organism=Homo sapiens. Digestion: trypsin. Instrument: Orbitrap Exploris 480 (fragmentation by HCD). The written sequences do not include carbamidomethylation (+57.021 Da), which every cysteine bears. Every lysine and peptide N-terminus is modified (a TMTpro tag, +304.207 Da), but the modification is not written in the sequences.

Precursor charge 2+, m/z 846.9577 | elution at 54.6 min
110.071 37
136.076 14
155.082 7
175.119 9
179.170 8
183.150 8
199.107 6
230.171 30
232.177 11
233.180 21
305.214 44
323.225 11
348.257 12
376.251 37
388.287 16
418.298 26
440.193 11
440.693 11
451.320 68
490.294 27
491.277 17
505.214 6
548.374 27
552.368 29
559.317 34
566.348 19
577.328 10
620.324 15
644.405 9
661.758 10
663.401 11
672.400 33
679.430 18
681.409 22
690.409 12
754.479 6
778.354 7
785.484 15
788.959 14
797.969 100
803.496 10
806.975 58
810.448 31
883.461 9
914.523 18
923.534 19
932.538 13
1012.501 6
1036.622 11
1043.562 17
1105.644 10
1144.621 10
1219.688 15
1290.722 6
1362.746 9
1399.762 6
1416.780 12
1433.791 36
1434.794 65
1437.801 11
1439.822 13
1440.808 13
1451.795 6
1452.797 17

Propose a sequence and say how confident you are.
ANS(ph)LLEETK
Match probability: 99%

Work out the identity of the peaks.
precursor-H3PO4++ at 797.97, y1 at 451.32, cleaved tag at 305.21, b1 at 376.25, b3-H3PO4 at 559.32, b4-H3PO4 at 672.40, y4 at 810.45, y2 at 552.37, b2 at 490.29, y3 at 681.41, y5 at 923.53, b6-H3PO4 at 914.52, b7-H3PO4 at 1043.56, b5-H3PO4 at 785.48, y8-H3PO4 at 1219.69, a1 at 348.26, y6 at 1036.62, y3-H2O at 663.40, b8-H3PO4 at 1144.62, y7-H3PO4 at 1105.64, b5 at 883.46, b6 at 1012.50

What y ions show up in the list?
y1, y2, y3, y4, y5 and y6.